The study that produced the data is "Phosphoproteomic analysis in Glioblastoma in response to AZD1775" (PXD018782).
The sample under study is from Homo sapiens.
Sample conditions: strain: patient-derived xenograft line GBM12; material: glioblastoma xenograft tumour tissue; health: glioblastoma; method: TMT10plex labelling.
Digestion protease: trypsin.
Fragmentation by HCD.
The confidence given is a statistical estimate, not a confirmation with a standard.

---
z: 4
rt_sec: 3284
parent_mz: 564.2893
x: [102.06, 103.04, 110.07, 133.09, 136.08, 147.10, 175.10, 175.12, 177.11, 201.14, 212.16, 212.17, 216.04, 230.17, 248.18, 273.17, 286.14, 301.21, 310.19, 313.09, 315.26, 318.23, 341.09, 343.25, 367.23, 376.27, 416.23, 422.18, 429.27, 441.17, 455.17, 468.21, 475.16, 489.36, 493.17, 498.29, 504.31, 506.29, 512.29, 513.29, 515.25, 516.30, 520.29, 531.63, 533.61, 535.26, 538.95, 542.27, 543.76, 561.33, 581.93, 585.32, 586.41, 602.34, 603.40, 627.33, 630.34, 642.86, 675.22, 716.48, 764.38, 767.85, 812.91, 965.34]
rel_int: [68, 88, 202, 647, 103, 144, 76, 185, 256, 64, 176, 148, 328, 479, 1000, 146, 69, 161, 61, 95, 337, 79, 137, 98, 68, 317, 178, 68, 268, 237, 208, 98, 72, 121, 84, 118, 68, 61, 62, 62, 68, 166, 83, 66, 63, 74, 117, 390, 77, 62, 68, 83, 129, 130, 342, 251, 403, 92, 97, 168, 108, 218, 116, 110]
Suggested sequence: [+229.1629]-AQSNPY[+79.9663]YNGPHLNLK[+229.1629] 85%; alternatively [+229.1629]-AQSNPYY[+79.9663]NGPHLNLK[+229.1629] 15%
Too few site-determining ions to place the modification firmly.
Modifications: a TMT 6/10/11-plex tag on the N-terminus, phosphorylation on Y6 and a TMT 6/10/11-plex tag on K15
Error: -3.0 ppm
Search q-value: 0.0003
Protein match: LIM domain only protein 7 (LMO7, Q8WWI1)
Residues: 180-194
Measured neutral mass: 2253.128 Da
Order not fixed by the main ion series: G9-H11
Assignments for the leading candidate:
- y1, 376.27
- y2, 489.36
- y3, 603.40
- y4, 716.48
- y7^2, 504.31
- y8^2, 561.33
- y9^2, 642.86
- y10^2, 764.38
- y11^2, 812.91
- y11^3, 542.27
- b1, 301.21
- b2, 429.27
- b3, 516.30
- b4, 630.34
- b3-H2O, 498.29
- a4, 602.34
- PY[+79.9663]YNG internal, 675.22
- immonium H, 110.07
- immonium Y, 136.08
- immonium Y(ph), 216.04
- whole tag, 230.17